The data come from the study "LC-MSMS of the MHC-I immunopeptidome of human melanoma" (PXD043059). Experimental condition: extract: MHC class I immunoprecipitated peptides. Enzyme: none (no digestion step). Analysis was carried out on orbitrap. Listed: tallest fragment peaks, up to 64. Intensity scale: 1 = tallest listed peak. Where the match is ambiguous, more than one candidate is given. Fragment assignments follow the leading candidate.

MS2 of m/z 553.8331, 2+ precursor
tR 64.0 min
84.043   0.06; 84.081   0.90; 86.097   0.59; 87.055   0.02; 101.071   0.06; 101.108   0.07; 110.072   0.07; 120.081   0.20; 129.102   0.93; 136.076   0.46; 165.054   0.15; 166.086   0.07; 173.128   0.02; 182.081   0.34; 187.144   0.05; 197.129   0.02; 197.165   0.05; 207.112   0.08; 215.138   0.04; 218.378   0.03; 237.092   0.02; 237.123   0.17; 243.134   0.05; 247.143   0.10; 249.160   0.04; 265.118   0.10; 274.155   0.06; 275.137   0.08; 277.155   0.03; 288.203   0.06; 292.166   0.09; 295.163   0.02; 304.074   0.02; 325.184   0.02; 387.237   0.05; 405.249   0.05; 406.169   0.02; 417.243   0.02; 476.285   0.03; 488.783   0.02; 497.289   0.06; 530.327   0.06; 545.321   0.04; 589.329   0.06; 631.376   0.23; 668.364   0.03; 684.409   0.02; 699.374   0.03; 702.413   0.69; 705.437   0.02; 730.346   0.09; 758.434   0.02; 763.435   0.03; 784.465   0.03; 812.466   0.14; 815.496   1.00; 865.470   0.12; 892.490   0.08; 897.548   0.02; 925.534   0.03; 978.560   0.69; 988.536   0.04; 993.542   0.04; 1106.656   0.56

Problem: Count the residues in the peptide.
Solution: Number of residues: 9.

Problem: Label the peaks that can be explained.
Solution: y_2 +RL (288.203); y_3 +E (417.243); y_4 +L (530.327); y_5 +T (631.376); y_6 +A (702.413); y_7 +L (815.496); y_8 +Y (978.560); b_2 +KY (292.166); b_3 +L (405.249); b_4 +A (476.285); y_6-18 (684.409); b_2-18 (274.155); b_2-17 (275.137); b_3-18 (387.237); a_1 (101.108); p-17^2+ (545.321); p (1106.656); internal-TL-28 (187.144); internal-TL-18 (197.129); internal-TL (215.138); internal-LE (243.134); internal-YL-28 (249.160); internal-YL (277.155); imm(E-18) (84.043); imm(K-17) (84.081); imm(L/I) (86.097); imm(Y) (136.076)

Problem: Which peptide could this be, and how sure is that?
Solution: KYLATLERL
Confidence in the match: 99%
Other candidates: n/a